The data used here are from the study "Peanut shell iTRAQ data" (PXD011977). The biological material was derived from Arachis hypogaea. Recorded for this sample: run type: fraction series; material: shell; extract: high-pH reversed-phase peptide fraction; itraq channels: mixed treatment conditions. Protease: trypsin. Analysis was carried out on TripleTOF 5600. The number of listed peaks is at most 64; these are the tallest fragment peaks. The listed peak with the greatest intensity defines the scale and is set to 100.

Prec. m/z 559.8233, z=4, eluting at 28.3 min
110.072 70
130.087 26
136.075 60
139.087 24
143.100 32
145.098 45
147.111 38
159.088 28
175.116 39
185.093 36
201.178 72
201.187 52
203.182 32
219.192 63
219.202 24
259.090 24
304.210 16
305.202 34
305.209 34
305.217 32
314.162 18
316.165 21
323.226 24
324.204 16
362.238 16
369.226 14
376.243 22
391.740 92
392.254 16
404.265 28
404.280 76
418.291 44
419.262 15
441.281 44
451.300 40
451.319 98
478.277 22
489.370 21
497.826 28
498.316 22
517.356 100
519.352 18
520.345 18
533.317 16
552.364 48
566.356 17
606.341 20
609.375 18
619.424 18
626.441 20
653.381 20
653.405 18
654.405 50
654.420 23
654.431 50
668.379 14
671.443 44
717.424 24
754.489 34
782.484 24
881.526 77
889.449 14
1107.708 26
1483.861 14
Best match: [+304.2054]-VLHQVLLNNFTTTK[+304.2054]
P(correct): 99%
Modified residues: an iTRAQ 8-plex tag on the N-terminus and an iTRAQ 8-plex tag on K14; Molecular formula: C88[13C]14H170N26[15N]2O27; Intensity explained: 40%; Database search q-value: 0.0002; Protein: Glycosyltransferase (Ahy_A06g030590, A0A445CWL7); Protein's organism: Arachis hypogaea; Order not fixed by the main ion series: N8-F10
Explained peaks: 517.356 = b2, 451.319 = y1, 391.740 = b4^2+, 881.526 = b5, 404.280 = b1, 110.072 = Imm-H, 552.364 = y2, 441.281 = b5^2+, 305.209 = whole tag, 754.489 = y4, 497.826 = b6^2+, 1107.708 = b7, 782.484 = b4, 654.420 = b3, 478.277 = int LHQV, 489.370 = a2, 626.441 = a3, 653.405 = y3, 369.226 = y4-NH3^2+